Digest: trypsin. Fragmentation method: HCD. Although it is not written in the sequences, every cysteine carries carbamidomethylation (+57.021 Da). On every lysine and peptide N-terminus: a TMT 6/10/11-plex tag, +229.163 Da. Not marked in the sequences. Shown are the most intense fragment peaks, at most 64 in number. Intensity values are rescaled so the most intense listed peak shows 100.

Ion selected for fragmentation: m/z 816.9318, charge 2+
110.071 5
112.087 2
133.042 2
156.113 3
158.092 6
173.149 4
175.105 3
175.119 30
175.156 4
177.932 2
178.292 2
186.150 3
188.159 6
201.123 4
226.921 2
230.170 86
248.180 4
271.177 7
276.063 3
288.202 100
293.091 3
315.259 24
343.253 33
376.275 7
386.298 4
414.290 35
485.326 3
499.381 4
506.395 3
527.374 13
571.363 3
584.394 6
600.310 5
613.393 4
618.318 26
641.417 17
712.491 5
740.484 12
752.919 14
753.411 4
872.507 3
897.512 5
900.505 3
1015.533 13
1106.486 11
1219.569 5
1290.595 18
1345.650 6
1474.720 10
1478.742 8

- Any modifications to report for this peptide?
  The answer is no.

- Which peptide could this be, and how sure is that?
  IALGGVCDQSDIR (confident, 99%)

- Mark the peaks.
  [(175.12, "y(1)"), (288.20, "y(2)"), (618.32, "y(5)"), (1106.49, "y(10)"), (1219.57, "y(11)"), (1290.60, "y(12)"), (343.25, "b(1)"), (414.29, "b(2)"), (527.37, "b(3)"), (584.39, "b(4)"), (641.42, "b(5)"), (740.48, "b(6)"), (1015.53, "b(8)"), (1345.65, "b(11)"), (158.09, "y(1)-NH3"), (271.18, "y(2)-NH3"), (600.31, "y(5)-H2O"), (315.26, "a(1)"), (386.30, "a(2)"), (499.38, "a(3)"), (712.49, "a(6)"), (276.06, "internal-CD"), (112.09, "imm. R-NH3"), (133.04, "imm. C(cam)"), (230.17, "whole tag")]

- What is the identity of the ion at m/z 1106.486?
  m/z 1106.486 is due to y(10), that is, the last 10 residues (GGVCDQSDIR), charge 1+.